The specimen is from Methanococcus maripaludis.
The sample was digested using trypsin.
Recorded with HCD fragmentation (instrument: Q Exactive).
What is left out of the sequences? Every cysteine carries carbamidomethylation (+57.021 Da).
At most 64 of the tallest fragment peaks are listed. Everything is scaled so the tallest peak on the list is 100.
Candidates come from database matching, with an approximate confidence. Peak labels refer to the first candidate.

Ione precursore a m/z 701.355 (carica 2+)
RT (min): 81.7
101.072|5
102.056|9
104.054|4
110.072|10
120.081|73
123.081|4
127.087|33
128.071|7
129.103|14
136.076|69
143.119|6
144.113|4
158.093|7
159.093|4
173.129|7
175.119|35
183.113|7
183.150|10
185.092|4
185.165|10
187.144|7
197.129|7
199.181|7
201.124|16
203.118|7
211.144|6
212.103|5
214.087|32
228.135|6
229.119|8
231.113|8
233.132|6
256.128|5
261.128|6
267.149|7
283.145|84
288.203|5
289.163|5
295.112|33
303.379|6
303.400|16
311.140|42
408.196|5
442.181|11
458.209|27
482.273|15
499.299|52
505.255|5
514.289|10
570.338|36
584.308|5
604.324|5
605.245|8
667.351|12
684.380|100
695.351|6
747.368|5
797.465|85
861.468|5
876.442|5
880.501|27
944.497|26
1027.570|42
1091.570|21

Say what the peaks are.
* 175.119 = y1 +R
* 289.163 = y2 +N
* 499.299 = y4 +PL
* 570.338 = y5 +A
* 684.380 = y6 +N
* 797.465 = y7 +I
* 944.497 = y8 +M[+15.9949]
* 1091.570 = y9 +F
* 311.140 = b2 +YF
* 458.209 = b3 +F
* 605.245 = b4 +M[+15.9949]
* 158.093 = y1-NH3
* 482.273 = y4-NH3
* 667.351 = y6-NH3
* 880.501 = y8-CH4SO
* 1027.570 = y9-CH4SO
* 283.145 = a2
* 183.150 = int(PL-CO)
* 211.144 = int(PL)
* 228.135 = int(IN)
* 233.132 = int(M[+15.9949]I-CO)
* 261.128 = int(M[+15.9949]I)
* 295.112 = int(FM[+15.9949])
* 408.196 = int(FM[+15.9949]I)
* 442.181 = int(FFM[+15.9949])
* 104.054 = M immonium
* 120.081 = F immonium
* 136.076 = Y immonium

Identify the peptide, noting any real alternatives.
1. YFFM[+15.9949]INAPLNR - confident

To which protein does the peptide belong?
Methionine--tRNA ligase (metG, Q6M0E5), residues 348 to 358.